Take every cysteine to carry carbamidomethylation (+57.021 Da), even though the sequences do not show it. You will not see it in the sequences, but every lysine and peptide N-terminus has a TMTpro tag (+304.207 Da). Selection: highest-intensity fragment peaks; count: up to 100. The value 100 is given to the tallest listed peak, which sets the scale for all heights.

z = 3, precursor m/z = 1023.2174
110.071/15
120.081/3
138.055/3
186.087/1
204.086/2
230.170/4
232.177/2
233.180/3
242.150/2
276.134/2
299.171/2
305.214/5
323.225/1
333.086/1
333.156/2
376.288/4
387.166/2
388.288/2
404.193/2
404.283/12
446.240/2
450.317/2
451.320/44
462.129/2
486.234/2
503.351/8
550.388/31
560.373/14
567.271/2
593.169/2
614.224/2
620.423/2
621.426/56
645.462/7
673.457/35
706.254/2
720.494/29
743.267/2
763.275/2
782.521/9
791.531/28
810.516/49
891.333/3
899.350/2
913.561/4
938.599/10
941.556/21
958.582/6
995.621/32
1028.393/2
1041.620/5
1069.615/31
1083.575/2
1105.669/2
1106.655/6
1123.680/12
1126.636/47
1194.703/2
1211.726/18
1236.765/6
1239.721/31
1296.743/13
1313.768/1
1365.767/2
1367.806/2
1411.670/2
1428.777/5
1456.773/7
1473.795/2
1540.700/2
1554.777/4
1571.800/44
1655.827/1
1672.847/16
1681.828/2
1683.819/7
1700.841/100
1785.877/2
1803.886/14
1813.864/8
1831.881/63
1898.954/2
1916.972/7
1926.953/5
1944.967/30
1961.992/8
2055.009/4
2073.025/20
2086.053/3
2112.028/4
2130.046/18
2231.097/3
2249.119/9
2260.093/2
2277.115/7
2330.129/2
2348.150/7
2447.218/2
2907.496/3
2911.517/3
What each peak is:
- 1700.84: b_13
- 1831.88: b_14
- 621.43: y_3
- 810.52: b_5
- 1126.64: b_8
- 451.32: y_1
- 1571.80: b_12
- 673.46: b_4
- 995.62: y_7
- 550.39: y_2
- 1239.72: b_9
- 1069.62: b_7
- 1944.97: b_15
- 720.49: y_4
- 791.53: y_5
- 941.56: b_6
- 2073.03: b_16
- 2130.05: b_17
- 1211.73: a_9
- 1672.85: a_13
- 110.07: immonium H
- 1803.89: a_14
- 560.37: b_3
- 1296.74: b_10
- 1123.68: y_8
- 404.28: b_1
- 938.60: y_6
- 2249.12: a_18
- 782.52: a_5
- 503.35: b_2
- 1813.86: b_14-H2O
- 1916.97: a_15
- 1683.82: b_13-NH3
- 2277.12: b_18
- 1456.77: b_11
- 2348.15: b_19
- 645.46: a_4
- 1106.66: y_8-NH3
- 1236.77: y_9
- 1041.62: a_7
- 305.21: tag ion
- 1428.78: a_11
- 1926.95: b_15-H2O
- 2112.03: b_17-H2O
- 913.56: a_6
- 2055.01: b_16-H2O
- 376.29: a_1
- 1554.78: b_12-NH3
- 120.08: immonium F
- 276.13: internal GFA
- 2260.09: b_18-NH3
- 2330.13: b_19-H2O
- 333.16: internal QGF
- 242.15: internal LQ
- 1367.81: y_10
- 446.24: internal LQGF
- 299.17: internal QGI
- 2447.22: b_20
- 462.13: internal GCDE
- 404.19: internal QGFA
- 186.09: internal QG
- 333.09: internal GCD
First choice: VVGIHMQGIGCDEMLQGFAVAVK, probability 0.99
Error: -0.3 ppm
Explained intensity: 92%
Backbone bonds with an ion: 22 of 22
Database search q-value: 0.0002
Protein match: Glutathione reductase (Gsr, P70619)
Precursor neutral mass: 3066.630 Da
Residues the ladder does not order: none

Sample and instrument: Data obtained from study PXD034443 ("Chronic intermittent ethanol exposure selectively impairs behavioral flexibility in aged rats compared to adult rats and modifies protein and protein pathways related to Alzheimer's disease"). The sample material stems from Rattus norvegicus. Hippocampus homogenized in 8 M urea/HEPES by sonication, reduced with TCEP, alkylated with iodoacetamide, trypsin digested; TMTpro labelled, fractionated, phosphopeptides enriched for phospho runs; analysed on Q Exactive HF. Sample conditions: material: hippocampus; time: aged (70 weeks old at start); tmt mix: ethanol gavage and water gavage rats; fraction: 12. The sample was digested using trypsin. Note that the instrument was Q Exactive HF.